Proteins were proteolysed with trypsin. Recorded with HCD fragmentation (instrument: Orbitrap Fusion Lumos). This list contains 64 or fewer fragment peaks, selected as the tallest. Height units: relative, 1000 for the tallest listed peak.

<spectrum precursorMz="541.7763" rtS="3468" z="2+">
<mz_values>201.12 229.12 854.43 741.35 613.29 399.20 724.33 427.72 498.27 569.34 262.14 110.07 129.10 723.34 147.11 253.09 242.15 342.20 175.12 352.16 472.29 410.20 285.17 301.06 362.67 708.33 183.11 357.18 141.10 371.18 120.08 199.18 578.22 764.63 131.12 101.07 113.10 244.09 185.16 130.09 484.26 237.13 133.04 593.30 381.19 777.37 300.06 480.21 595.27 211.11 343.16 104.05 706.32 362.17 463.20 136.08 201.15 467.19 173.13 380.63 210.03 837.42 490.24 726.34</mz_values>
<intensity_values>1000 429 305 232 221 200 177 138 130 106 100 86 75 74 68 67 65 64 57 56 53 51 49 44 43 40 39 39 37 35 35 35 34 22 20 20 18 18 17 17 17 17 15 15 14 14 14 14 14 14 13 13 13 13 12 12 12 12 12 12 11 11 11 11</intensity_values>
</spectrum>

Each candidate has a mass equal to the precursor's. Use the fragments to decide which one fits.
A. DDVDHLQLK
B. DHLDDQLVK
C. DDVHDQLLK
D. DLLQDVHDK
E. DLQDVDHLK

Best fit: D

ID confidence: firm
Fragment ions: y1 at 147.11, y2 at 262.14, y3 at 399.20, y4 at 498.27, y5 at 613.29, y6 at 741.35, y6++ at 371.18, y7 at 854.43, y7++ at 427.72, y8++ at 484.26, b2 at 229.12, b3 at 342.20, y1-H2O at 129.10, y1-NH3 at 130.09, y3-H2O at 381.19, y6-H2O at 723.34, y6-NH3 at 724.33, y6-H2O++ at 362.17, y6-NH3++ at 362.67, b2-H2O at 211.11, a2 at 201.12, int(VH) at 237.13, int(LQ) at 242.15, int(QD) at 244.09, int(HD) at 253.09, int(QDV) at 343.16, int(DVH) at 352.16, int(LQD) at 357.18, int(DVHD) at 467.19, Imm-Q at 101.07, Imm-H at 110.07